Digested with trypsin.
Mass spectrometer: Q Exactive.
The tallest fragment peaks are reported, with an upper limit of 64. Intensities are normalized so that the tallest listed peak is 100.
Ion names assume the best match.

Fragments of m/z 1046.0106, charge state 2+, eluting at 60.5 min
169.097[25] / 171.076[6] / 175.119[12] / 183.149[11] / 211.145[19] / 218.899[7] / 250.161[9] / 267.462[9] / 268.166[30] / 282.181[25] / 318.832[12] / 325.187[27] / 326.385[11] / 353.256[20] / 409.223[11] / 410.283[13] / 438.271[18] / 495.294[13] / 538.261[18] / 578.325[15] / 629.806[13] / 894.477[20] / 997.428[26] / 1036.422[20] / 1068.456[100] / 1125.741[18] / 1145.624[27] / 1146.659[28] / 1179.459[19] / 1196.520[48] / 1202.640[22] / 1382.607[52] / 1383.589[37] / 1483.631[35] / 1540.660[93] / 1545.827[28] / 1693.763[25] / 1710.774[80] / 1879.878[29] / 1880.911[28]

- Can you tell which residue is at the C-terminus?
  The residue is arginine (R).

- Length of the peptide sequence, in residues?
  A total of 19 residues.

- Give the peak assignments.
  y1 175.119, y3 409.223, y4 538.261, y8 997.428, y9 1068.456, y10 1196.520, y11 1382.607, y12 1483.631, y13 1540.660, y15 1710.774, y17 1880.911, b2 211.145, b3 282.181, b5 438.271, y15-17 1693.763, a2 183.149, int. PA 169.097, int. PAV 268.166, int. PAVG 325.187, int. PAVGLG 495.294

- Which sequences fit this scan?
  IPAVGLGTWQATNEDEAYR (99%)

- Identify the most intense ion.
  m/z 1068.456 represents y9, namely the last 9 residues (ATNEDEAYR), charge 1+.

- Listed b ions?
  b2, b3 and b5.

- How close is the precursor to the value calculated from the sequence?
  Error -0.1 ppm vs. calculated m/z 1046.0107.